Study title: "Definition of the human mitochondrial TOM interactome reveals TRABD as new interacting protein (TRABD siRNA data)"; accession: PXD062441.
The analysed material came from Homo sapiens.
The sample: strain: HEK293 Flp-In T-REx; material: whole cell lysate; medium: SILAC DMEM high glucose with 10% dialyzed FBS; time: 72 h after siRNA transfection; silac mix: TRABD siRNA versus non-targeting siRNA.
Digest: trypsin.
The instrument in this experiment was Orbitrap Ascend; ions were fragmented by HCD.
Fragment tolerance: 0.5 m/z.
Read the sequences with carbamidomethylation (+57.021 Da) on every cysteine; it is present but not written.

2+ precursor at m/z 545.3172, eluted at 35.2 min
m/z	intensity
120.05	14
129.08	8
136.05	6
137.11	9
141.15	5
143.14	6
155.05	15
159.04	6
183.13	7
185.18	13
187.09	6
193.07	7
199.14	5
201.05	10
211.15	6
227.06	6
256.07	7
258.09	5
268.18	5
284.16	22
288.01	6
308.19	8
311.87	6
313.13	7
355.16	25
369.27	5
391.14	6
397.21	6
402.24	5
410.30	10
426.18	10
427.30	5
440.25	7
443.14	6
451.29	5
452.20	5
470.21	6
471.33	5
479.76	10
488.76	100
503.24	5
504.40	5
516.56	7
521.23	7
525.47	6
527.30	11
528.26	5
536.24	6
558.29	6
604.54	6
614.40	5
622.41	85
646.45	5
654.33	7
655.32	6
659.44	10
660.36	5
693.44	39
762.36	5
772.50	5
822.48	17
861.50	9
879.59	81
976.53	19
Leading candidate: LPGEAPVIQR(+10.01)
Match confidence: firm
Alternative assignments: none in contention
Mods: a heavy SILAC label on R10 | Molecular formula: C42[13C]6H82N10[15N]4O14 | Monoisotopic mass: 1088.6218 Da | Error: -1.8 ppm | Share of listed intensity explained: 57% | Organism: Homo sapiens | Measured neutral mass: 1088.620 Da
Fragment matches:
120.05	14	?
129.08	8	?
136.05	6	?
137.11	9	?
141.15	5	?
143.14	6	?
155.05	15	?
159.04	6	?
183.13	7	a2
185.18	13	y1
187.09	6	?
193.07	7	b2-H2O
199.14	5	?
201.05	10	?
211.15	6	b2
227.06	6	?
256.07	7	?
258.09	5	?
268.18	5	b3
284.16	22	?
288.01	6	?
308.19	8	?
311.87	6	?
313.13	7	y2
355.16	25	?
369.27	5	a4
391.14	6	?
397.21	6	b4
402.24	5	?
410.30	10	?
426.18	10	y3
427.30	5	?
440.25	7	?
443.14	6	?
451.29	5	?
452.20	5	?
470.21	6	?
471.33	5	?
479.76	10	y9-H2O^2
488.76	100	y9^2
503.24	5	?
504.40	5	?
516.56	7	?
521.23	7	?
525.47	6	y4
527.30	11	?
528.26	5	?
536.24	6	?
558.29	6	?
604.54	6	?
614.40	5	?
622.41	85	y5
646.45	5	b7-H2O
654.33	7	?
655.32	6	?
659.44	10	?
660.36	5	?
693.44	39	y6
762.36	5	?
772.50	5	?
822.48	17	y7
861.50	9	y8-H2O
879.59	81	y8
976.53	19	y9